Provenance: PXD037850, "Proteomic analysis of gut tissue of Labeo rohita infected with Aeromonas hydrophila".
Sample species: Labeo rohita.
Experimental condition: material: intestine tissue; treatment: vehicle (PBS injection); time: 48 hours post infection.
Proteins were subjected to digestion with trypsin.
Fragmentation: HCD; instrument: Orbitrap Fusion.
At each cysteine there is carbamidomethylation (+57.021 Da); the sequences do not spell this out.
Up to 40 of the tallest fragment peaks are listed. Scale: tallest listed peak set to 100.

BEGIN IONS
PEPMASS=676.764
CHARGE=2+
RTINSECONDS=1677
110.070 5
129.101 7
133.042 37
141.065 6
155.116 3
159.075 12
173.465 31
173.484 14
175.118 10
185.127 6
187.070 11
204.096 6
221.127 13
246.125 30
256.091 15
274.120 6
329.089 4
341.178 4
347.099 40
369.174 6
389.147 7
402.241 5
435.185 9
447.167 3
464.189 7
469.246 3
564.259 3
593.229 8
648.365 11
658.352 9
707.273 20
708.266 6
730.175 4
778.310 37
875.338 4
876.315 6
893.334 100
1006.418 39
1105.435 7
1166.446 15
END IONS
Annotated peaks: 133.042 -> C(cam) immonium, 159.075 -> a2+, 175.118 -> y1+, 187.070 -> b2+, 246.125 -> CI-CO internal, 274.120 -> CI internal, 329.089 -> b3-H2O+, 347.099 -> b3+, 389.147 -> CID internal, 447.167 -> y7++, 464.189 -> y3+, 593.229 -> y4+, 707.273 -> y5+, 778.310 -> y6+, 876.315 -> y7-NH3+, 893.334 -> y7+, 1006.418 -> y8+, 1166.446 -> y9+
Proposed peptides:
- GECIDANECER: 0.99
Molecular formula: C50H81N17O23S2
Theoretical neutral mass: 1351.5133 Da
Backbone bonds with an ion: 8 of 10
Observed mass: 1351.513 Da
Residues the ladder does not order: G1-E2, C9-E10